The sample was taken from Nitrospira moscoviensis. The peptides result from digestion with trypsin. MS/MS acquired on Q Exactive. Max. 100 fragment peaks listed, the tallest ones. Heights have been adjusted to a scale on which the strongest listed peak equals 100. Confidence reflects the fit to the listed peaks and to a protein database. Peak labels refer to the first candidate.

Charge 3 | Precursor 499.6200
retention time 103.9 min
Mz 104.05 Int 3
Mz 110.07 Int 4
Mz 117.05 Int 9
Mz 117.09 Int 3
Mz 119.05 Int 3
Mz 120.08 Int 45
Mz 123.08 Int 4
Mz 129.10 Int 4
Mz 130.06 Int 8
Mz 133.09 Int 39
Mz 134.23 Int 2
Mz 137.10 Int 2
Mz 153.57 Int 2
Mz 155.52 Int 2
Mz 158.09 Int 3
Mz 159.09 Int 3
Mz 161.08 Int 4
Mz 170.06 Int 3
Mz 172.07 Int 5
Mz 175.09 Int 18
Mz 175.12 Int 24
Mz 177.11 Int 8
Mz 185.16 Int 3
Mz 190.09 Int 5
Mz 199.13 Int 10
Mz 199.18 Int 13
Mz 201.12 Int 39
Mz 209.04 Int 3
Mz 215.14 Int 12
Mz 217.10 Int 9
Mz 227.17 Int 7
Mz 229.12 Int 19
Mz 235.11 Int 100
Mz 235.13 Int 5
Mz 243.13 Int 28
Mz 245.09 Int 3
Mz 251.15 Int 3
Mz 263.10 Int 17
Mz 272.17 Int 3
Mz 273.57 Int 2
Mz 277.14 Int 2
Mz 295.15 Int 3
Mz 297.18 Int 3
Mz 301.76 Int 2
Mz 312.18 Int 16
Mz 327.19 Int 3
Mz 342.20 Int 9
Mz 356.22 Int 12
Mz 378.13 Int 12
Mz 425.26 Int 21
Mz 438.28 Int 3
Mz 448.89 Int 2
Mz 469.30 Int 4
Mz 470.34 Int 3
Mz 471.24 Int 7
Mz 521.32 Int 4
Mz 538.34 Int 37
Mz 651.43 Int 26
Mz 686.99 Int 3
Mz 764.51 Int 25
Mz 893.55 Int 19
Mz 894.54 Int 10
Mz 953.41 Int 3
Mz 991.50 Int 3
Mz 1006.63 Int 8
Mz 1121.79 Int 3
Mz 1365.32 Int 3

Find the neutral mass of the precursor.
1495.838 Da, where the mass equals 3 times (m/z − 1.00728).

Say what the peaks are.
110.07 imm. H; 120.08 imm. F; 158.09 y1-NH3; 175.12 y1; 199.18 internal-IL-CO; 201.12 internal-DI-CO; 215.14 internal-LE-CO; 227.17 internal-IL; 229.12 internal-DI; 235.11 a2; 243.13 internal-LE; 245.09 b2-H2O; 251.15 internal-IH; 263.10 b2; 295.15 y2-NH3; 312.18 y2; 342.20 internal-DIL; 356.22 internal-ILE; 378.13 b3; 425.26 y3; 438.28 y7-H2O^2; 469.30 internal-ILEL; 471.24 internal-DILE; 521.32 y4-NH3; 538.34 y4; 651.43 y5; 764.51 y6; 893.55 y7

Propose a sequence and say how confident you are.
DFDILELLIIHR (very high, 99%)

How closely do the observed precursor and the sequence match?
With a calculated m/z of 499.6206, the error comes to -1.1 ppm.